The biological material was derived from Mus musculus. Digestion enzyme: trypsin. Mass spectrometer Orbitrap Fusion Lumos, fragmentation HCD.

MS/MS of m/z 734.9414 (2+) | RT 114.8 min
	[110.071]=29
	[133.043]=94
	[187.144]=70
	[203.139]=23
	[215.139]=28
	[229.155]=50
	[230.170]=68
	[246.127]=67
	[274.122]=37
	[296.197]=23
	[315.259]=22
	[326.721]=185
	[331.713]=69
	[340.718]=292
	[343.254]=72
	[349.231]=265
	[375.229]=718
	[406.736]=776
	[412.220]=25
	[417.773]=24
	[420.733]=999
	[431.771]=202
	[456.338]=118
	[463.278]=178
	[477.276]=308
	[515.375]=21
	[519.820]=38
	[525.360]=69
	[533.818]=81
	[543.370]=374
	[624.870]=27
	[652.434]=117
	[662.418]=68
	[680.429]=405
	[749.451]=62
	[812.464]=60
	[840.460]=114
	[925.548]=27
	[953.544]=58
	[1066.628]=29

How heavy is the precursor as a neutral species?
The value is 1467.868 Da, the product of (m/z − 1.00728) and 2.

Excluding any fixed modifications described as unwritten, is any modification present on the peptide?
Yes, the peptide is modified: a TMT 6/10/11-plex tag on the N-terminus and carbamidomethylation on C5.

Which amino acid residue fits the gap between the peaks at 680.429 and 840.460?
Here the gap is 160.031, a match for cysteine (C) with carbamidomethylation with its residue mass of 160.031.

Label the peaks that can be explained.
110.071	immonium H
133.043	immonium C(cam)
187.144	TL-CO internal
203.139	y2
215.139	TL internal
230.170	tag ion
246.127	C[Carbamidomethyl]L-CO internal
274.122	C[Carbamidomethyl]L internal
315.259	a1
343.254	b1
420.733	b5^2
456.338	b2
477.276	b6^2
515.375	a3
525.360	b3-H2O
533.818	b7^2
543.370	b3
624.870	b9-H2O^2
652.434	a4
662.418	b4-H2O
680.429	b4
812.464	a5
840.460	b5
925.548	a6
953.544	b6
1066.628	b7

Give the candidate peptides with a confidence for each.
[TMT6plex]-LLSHC[Carbamidomethyl]LLVTLA
Est. probability: 99%

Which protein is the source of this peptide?
Hemoglobin subunit alpha (Hba, P01942), residues 101 to 111 (shared; other genes: 7).

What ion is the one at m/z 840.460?
That's b5 at m/z 840.460, in other words the first 5 residues (LLSHC), charge 1+.

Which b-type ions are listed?
b1, b2, b3, b4, b5, b6 and b7.

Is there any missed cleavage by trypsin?
It has none.